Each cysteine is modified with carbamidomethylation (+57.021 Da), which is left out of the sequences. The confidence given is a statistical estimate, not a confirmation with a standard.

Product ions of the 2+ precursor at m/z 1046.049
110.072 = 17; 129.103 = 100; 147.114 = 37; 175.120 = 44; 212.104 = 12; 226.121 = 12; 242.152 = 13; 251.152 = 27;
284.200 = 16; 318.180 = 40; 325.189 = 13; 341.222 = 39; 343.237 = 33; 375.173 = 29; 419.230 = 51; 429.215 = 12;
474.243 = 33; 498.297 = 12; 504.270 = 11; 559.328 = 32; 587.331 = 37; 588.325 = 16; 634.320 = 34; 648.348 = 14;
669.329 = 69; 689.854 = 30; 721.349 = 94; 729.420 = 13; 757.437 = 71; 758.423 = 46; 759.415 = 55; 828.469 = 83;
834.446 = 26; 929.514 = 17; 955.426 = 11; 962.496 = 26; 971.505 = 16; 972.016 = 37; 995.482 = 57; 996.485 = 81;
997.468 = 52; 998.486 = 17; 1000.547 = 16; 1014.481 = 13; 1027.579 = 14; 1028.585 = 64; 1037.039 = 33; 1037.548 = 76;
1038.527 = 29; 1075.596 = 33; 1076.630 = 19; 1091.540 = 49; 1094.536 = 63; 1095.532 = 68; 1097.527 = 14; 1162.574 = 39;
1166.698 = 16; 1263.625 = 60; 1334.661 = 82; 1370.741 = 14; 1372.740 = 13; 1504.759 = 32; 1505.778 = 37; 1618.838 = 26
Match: KMDVLK(ac)ATAEQISSQTGNK 99%
PTMs: acetylation on K6
Calculated mass: 2090.0678 Da
Share of listed intensity explained: 50%
Bonds covered: 14 of 18
Protein's organism: Homo sapiens
Order taken from the database: K1-D3, S14-Q15, G17-N18
Fragment annotation:
m/z 129.103: y1-H2O+
m/z 147.114: y1+
m/z 242.152: int. K(ac)A
m/z 284.200: int. LK(ac)
m/z 318.180: y3+
m/z 375.173: b3+
m/z 419.230: y4+
m/z 474.243: b4+
m/z 498.297: int. DVLK(ac)
m/z 559.328: a5+
m/z 587.331: b5+
m/z 634.320: y6+
m/z 721.349: y7+
m/z 757.437: b6+
m/z 828.469: b7+
m/z 834.446: y8+
m/z 929.514: b8+
m/z 962.496: y9+
m/z 1000.547: b9+
m/z 1037.039: precursor-H2O++
m/z 1037.548: precursor-NH3++
m/z 1091.540: y10+
m/z 1162.574: y11+
m/z 1263.625: y12+
m/z 1334.661: y13+
m/z 1370.741: b12+
m/z 1504.759: y14+

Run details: Sample organism: Homo sapiens. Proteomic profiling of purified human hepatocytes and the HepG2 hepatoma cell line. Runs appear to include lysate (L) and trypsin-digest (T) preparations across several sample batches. Conditions of this sample: method: Q Exactive, LC-MS/MS. Proteolysis: trypsin. Fragmentation mode: HCD.